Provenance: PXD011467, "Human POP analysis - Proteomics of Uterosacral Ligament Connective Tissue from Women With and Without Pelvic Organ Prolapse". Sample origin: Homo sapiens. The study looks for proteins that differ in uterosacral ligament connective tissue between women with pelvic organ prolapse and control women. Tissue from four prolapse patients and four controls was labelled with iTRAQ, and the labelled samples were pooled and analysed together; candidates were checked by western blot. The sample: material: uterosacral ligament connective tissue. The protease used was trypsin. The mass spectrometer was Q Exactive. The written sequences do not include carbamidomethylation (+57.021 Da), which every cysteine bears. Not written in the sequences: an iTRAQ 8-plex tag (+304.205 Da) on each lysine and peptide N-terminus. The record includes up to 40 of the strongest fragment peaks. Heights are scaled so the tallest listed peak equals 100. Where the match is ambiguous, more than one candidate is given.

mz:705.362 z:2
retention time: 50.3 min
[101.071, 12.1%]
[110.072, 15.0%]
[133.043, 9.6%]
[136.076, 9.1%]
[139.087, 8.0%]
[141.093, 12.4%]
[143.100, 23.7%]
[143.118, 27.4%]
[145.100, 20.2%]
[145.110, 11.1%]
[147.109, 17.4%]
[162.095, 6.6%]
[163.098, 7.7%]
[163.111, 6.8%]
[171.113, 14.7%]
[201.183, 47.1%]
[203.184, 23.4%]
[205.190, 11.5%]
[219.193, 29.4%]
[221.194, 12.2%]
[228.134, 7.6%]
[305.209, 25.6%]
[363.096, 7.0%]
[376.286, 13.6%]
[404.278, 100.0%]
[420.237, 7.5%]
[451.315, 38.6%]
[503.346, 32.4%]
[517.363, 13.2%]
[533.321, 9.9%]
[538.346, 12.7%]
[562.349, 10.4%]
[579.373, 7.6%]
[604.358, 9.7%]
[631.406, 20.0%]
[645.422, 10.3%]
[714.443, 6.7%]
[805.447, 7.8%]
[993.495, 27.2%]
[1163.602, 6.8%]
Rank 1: VVQCSDLGLD (near certain)
Formula: C52[13C]7H100N15[15N]O21S
Monoisotopic mass: 1408.7175 Da
Share of listed intensity explained: 36%
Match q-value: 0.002
Neutral mass: 1408.709 Da
Peptide ends: one end was not made by the enzyme
Labelled peaks: 404.278 = b1 | 503.346 = b2 | 631.406 = b3 | 993.495 = b6 | 1163.602 = b8 | 376.286 = a1 | 363.096 = int CSD | 101.071 = imm Q | 133.043 = imm C(cam) | 305.209 = cleaved tag